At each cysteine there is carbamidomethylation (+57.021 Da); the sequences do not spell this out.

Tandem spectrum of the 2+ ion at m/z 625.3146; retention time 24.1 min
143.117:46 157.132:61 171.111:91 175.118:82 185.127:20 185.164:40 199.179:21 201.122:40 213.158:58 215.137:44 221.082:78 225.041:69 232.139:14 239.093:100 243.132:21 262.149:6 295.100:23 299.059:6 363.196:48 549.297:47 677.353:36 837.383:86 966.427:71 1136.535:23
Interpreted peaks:
175.118: y1
262.149: y2
363.196: y3
549.297: y5
677.353: y6
837.383: y7
966.427: y8
1136.535: y10
171.111: b2
143.117: a2
201.122: int VT
215.137: int LE-CO
243.132: int LE
Possible sequences:
  IGLECQSVTSR 0.99
Chemical formula: C50H88N16O19S | Calculated monoisotopic mass: 1248.6132 Da | Bond coverage: 9 of 10 | Cleavage: one end was not made by the enzyme

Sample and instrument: Origin (species): Homo sapiens. Dental calculus processed by filter-aided sample preparation (FASP) modified for ancient proteins; peptides analysed by LC-MS/MS on a Q Exactive coupled to an ACQUITY UPLC M-Class system. The sample: material: dental calculus. The protease used was trypsin. Data were collected on Q Exactive.